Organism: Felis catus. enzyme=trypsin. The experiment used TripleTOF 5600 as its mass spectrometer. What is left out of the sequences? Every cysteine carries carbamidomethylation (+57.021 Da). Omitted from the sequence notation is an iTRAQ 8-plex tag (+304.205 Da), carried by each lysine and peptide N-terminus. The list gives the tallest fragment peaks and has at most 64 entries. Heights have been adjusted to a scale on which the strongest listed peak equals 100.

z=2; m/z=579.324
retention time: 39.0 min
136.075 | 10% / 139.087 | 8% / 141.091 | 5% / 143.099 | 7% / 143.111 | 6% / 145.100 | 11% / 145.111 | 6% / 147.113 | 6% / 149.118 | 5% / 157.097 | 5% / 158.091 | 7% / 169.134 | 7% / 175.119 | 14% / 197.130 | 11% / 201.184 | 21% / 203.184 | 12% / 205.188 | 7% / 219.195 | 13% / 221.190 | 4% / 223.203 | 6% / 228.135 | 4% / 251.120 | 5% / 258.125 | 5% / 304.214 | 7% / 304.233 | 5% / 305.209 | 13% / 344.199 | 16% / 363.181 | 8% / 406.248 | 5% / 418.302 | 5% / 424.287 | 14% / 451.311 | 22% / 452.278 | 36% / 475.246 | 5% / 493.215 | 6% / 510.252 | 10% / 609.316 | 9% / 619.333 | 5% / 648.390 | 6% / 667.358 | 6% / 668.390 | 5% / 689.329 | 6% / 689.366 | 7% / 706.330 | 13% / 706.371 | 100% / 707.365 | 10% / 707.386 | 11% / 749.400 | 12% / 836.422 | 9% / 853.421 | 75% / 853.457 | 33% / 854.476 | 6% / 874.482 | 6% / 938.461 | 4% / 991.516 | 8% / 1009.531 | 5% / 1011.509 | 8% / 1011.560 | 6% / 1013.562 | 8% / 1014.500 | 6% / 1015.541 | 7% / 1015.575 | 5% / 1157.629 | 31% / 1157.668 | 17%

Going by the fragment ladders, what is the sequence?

The precursor at m/z 579.324, charge 2+, has a neutral mass of 1156.633 Da.

y ladder (C-terminus first), start = water + proton (19.018):
y1 175.119: +156.101 = R
y3 363.181: +188.062 = a gap, perhaps G + M, or S + T
y4 510.252: +147.071 = F
y5 609.316: +99.064 = V
y6 706.371: +97.055 = P
From the final y ion to the whole peptide (MH+): 451.27 = F with the terminal +304.21

Reading, N- to C-terminus: FPVF[188.062 Da]R (unresolved stretches are given as masses).

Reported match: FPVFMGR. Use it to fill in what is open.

188.062 Da is MG, whose residues add up to 188.062.
Peptide mass: 1156.637 Da (calculated).

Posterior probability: 99%
Peak assignments:
y1-NH3	158.091
y1	175.119
internal-PVF	344.199
y3	363.181
a1	424.287
b1	452.278
y4-NH3	493.215
y4	510.252
y5	609.316
y6	706.371